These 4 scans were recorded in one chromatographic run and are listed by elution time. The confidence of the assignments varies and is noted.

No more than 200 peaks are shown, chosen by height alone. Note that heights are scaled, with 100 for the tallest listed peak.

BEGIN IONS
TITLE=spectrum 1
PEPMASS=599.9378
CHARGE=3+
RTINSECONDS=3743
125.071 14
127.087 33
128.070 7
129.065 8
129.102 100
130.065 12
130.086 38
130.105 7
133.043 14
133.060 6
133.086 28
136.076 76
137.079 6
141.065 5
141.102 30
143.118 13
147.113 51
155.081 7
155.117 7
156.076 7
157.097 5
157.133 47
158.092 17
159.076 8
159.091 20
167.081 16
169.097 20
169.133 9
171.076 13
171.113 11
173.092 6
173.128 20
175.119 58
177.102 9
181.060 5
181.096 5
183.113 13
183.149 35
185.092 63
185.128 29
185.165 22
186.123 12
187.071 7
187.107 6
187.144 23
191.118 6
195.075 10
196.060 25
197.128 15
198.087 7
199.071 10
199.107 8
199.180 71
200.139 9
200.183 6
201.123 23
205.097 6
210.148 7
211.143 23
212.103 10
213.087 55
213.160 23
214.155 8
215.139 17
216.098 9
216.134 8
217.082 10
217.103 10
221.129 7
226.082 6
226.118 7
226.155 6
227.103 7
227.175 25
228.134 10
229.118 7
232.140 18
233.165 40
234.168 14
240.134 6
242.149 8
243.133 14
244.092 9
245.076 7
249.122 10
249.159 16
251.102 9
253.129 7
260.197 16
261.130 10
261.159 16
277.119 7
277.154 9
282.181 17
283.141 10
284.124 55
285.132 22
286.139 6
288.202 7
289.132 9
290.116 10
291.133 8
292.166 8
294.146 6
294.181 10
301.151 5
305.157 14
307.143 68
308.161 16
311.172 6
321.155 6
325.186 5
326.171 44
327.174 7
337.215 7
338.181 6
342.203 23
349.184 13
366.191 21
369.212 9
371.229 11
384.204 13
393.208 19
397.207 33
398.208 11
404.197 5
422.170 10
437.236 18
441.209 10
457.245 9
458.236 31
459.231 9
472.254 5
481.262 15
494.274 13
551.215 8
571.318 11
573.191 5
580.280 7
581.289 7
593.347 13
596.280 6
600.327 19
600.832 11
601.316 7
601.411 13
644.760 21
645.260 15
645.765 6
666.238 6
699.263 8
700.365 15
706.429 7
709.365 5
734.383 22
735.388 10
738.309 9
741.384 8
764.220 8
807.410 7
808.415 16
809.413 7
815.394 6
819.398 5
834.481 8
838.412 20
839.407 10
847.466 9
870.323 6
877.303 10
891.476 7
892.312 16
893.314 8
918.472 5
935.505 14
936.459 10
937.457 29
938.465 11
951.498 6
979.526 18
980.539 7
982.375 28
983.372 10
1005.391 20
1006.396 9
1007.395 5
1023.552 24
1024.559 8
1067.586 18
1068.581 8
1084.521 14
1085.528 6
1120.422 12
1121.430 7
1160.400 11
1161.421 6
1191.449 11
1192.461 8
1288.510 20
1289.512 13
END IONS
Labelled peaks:
* 129.10 = y1-H2O
* 130.09 = y1-NH3
* 130.11 = y1-H2O 13C
* 133.04 = C(cam) immonium
* 147.11 = y1
* 185.09 = a2
* 195.08 = b2-H2O
* 213.09 = b2
* 282.18 = int PLA
* 284.12 = int PAD
* 286.14 = int DLG
* 289.13 = y2-H2O
* 290.12 = y2-NH3
* 307.14 = y2
* 308.16 = b3-H2O
* 326.17 = b3
* 327.17 = b3 13C
* 369.21 = a4
* 397.21 = b4
* 398.21 = b4 13C
* 422.17 = y3
* 551.22 = y4
* 644.76 = y11^2+
* 645.26 = y11^2+ 13C
* 645.77 = y11^2+ 13C2
* 892.31 = y7
* 893.31 = y7 13C
* 1005.39 = y8
* 1006.40 = y8 13C
* 1007.40 = y8 13C2
* 1120.42 = y9
* 1121.43 = y9 13C
* 1191.45 = y10
* 1192.46 = y10 13C
* 1288.51 = y11
* 1289.51 = y11 13C
Proposed peptides:
- DPLAIPADLGFDEDC[Carbamidomethyl]K with a sodium ion in place of a proton (+21.982 Da) (unlocalised) [good]

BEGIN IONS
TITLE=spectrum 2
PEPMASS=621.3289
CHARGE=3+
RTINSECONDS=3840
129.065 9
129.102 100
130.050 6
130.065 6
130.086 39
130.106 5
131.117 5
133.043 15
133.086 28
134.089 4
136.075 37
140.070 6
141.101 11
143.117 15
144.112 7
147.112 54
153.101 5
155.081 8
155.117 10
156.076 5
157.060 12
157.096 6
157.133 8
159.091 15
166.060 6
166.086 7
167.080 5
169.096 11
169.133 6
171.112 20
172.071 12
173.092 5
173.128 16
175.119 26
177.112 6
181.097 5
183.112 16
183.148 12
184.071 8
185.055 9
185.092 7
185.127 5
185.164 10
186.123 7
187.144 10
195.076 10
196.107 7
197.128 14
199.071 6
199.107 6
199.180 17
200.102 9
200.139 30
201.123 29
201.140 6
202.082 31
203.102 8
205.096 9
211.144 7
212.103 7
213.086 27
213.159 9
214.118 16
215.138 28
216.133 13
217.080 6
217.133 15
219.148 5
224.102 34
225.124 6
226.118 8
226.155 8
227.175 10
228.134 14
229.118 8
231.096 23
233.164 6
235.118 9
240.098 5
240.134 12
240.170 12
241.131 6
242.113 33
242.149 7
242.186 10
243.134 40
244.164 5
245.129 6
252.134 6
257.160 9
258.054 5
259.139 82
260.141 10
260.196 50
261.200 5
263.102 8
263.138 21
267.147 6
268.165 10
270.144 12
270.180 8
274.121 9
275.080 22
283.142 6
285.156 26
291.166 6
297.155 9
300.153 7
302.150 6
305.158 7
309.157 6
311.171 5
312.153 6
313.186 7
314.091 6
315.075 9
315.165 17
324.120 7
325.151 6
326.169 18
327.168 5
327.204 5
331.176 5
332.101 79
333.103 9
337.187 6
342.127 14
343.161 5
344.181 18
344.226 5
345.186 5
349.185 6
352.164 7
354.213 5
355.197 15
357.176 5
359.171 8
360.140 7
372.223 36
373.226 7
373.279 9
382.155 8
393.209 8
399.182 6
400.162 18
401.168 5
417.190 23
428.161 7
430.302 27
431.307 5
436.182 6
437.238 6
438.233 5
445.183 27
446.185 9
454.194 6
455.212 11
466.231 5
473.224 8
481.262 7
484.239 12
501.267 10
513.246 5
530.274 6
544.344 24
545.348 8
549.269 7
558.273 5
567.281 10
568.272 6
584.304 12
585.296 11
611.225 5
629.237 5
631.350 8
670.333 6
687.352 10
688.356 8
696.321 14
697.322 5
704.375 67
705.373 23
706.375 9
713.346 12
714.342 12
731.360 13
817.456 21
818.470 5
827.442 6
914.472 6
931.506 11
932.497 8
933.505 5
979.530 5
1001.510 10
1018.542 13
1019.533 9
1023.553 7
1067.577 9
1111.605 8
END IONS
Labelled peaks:
* 129.10 = y1-H2O
* 130.09 = y1-NH3
* 133.04 = C(cam) immonium
* 147.11 = y1
* 187.14 = y3^2+
* 241.13 = b2-H2O
* 242.11 = b2-NH3
* 242.19 = y2-H2O
* 259.14 = b2
* 260.14 = b2 13C
* 260.20 = y2
* 261.20 = y2 13C
* 285.16 = int NGI
* 297.16 = int LSN-H2O
* 315.17 = int LSN
* 332.10 = int C[Carbamidomethyl]NG
* 333.10 = int C[Carbamidomethyl]NG 13C
* 342.13 = int ETE-H2O
* 344.18 = y6-NH3^2+
* 344.23 = a3
* 354.21 = b3-H2O
* 355.20 = b3-NH3
* 357.18 = b6-H2O^2+
* 360.14 = int ETE
* 372.22 = b3
* 373.23 = b3 13C
* 373.28 = y3
* 430.30 = y4
* 431.31 = y4 13C
* 445.18 = int IC[Carbamidomethyl]NG
* 446.19 = int IC[Carbamidomethyl]NG 13C
* 473.22 = int IETE
* 484.24 = b4-NH3
* 501.27 = b4
* 544.34 = y5
* 545.35 = y5 13C
* 584.30 = b5-H2O
* 687.35 = y6-NH3
* 688.36 = y6-NH3 13C
* 704.38 = y6
* 705.37 = y6 13C
* 706.38 = y6 13C2
* 713.35 = b6-H2O
* 731.36 = b6
* 817.46 = y7
* 914.47 = y8-NH3
* 931.51 = y8
* 1001.51 = y9-NH3
* 1018.54 = y9
Proposed peptides:
- SK[Carbamyl]IETELSNIC[Carbamidomethyl]NGILK [fair]
- [Carbamyl]-SKIETELSNIC[Carbamidomethyl]NGILK [speculative]
The fragments leave the site open.

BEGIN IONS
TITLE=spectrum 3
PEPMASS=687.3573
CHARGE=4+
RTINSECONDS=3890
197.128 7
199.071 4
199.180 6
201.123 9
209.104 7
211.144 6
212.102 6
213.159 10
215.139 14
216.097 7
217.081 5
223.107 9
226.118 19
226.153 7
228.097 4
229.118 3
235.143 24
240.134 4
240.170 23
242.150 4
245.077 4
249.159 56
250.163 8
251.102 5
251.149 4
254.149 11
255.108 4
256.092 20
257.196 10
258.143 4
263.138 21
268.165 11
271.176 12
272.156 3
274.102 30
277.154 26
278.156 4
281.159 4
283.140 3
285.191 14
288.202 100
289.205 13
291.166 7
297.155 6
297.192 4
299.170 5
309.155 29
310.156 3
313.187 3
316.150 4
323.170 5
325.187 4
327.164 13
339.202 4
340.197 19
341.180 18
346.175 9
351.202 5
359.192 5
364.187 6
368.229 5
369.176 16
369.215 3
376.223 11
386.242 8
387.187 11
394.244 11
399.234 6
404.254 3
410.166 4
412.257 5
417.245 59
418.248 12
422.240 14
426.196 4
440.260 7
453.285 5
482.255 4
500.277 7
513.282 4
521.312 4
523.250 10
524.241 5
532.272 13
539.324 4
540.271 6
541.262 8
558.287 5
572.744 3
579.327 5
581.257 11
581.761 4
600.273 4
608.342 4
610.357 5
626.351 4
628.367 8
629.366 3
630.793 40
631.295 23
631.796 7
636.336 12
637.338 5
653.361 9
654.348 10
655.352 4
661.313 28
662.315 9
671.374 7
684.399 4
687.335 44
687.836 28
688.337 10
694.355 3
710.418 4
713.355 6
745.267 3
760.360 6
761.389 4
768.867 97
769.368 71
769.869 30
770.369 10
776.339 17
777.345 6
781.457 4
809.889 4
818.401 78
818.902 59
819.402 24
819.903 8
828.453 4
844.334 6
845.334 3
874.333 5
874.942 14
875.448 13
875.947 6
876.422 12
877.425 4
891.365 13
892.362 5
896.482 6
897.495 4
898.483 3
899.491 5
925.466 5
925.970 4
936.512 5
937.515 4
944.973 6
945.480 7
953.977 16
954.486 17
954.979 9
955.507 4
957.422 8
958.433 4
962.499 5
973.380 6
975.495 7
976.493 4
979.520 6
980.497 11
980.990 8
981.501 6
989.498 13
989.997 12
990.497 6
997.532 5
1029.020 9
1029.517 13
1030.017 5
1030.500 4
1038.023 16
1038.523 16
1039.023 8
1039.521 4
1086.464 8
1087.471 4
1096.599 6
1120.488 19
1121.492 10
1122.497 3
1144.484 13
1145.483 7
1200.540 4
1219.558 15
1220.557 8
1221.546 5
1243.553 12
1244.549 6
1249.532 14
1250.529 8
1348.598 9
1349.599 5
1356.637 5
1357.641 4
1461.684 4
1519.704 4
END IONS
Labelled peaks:
* 217.08 = a2
* 226.12 = int PAG
* 245.08 = b2
* 271.18 = y2-NH3
* 288.20 = y2
* 289.21 = y2 13C
* 327.16 = int PAGT
* 339.20 = int LPAG
* 376.22 = int YLV
* 399.23 = y3-H2O
* 417.25 = y3
* 418.25 = y3 13C
* 524.24 = y8^2+
* 572.74 = y9-NH3^2+
* 581.26 = y9^2+
* 581.76 = y9^2+ 13C
* 630.79 = y10^2+
* 631.30 = y10^2+ 13C
* 631.80 = y10^2+ 13C2
* 661.31 = y5
* 662.32 = y5 13C
* 760.36 = y12-NH3^2+
* 768.87 = y12^2+
* 769.37 = y12^2+ 13C
* 769.87 = y12^2+ 13C2
* 770.37 = y12^2+ 13C3
* 776.34 = y6
* 777.35 = y6 13C
* 874.33 = y7-NH3
* 891.37 = y7
* 892.36 = y7 13C
* 1144.48 = y9-NH3
* 1145.48 = y9-NH3 13C
* 1243.55 = y10-NH3
* 1244.55 = y10-NH3 13C
* 1356.64 = y11-NH3
* 1357.64 = y11-NH3 13C
* 1519.70 = y12-NH3
Proposed peptides:
- EDTIKLPAGTIAYLVNRDDN[Deamidated]EELR [good]

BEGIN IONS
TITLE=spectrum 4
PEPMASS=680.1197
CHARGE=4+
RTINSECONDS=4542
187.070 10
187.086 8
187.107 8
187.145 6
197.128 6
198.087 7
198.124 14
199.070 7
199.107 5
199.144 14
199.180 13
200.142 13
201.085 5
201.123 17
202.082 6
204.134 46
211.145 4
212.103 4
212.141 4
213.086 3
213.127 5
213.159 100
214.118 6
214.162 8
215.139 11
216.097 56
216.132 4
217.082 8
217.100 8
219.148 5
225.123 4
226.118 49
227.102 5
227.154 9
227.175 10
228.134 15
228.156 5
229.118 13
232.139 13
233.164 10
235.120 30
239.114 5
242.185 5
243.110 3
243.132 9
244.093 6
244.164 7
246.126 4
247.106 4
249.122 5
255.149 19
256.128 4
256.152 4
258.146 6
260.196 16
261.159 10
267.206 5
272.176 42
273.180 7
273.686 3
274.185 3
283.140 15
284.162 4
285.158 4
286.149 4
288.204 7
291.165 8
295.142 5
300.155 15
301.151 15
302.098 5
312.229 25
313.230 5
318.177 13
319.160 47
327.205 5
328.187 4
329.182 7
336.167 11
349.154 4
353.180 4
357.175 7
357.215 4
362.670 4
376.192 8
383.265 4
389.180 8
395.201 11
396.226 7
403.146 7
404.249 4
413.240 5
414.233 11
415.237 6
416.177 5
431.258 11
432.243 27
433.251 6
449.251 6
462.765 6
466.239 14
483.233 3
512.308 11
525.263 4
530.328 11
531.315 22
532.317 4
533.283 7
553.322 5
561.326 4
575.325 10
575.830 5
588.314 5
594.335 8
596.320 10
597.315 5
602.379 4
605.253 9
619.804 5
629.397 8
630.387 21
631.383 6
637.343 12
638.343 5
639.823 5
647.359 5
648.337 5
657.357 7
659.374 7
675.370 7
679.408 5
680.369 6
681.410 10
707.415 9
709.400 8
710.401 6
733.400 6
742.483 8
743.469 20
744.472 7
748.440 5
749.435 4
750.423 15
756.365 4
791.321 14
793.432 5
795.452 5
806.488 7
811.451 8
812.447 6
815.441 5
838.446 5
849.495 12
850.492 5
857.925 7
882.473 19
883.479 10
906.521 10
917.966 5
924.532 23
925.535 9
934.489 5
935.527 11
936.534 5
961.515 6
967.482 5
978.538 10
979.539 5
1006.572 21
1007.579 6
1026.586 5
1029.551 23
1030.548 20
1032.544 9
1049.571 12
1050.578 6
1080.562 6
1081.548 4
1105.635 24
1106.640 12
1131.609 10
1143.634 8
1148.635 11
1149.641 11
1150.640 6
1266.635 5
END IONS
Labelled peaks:
* 187.11 = y2-NH3
* 198.12 = b2-H2O
* 199.11 = b2-NH3
* 204.13 = y2
* 216.13 = b2
* 301.15 = y3-H2O
* 302.10 = int DAD
* 312.23 = int LVV
* 313.23 = int LVV 13C
* 319.16 = y3
* 328.19 = int VLN[Deamidated]
* 336.17 = int PHT
* 389.18 = int PQY
* 403.15 = int TDAD
* 414.23 = y4-H2O
* 415.24 = y4-H2O 13C
* 432.24 = y4
* 449.25 = int PHTL
* 462.77 = b8^2+
* 531.32 = y5
* 532.32 = y5 13C
* 533.28 = b5-H2O
* 575.33 = b10^2+
* 575.83 = b10^2+ 13C
* 596.32 = int PHTLF
* 630.39 = y6
* 647.36 = b6-NH3
* 648.34 = b11-NH3^2+
* 709.40 = int PHTLFL
* 710.40 = int PHTLFL 13C
* 743.47 = y7
* 744.47 = y7 13C
* 793.43 = b7-H2O
* 811.45 = b7
* 812.45 = b7 13C
* 857.93 = b15^2+
* 906.52 = b8-H2O
* 924.53 = b8
* 925.54 = b8 13C
* 1131.61 = b10-H2O
* 1143.63 = b20^2+
* 1149.64 = b10
* 1150.64 = b10 13C
Proposed peptides:
- SKPHTLFLPQYTDADFILVVLN[Deamidated]GK [good]

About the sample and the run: The proteins had been digested by trypsin. MS/MS fragmentation: HCD.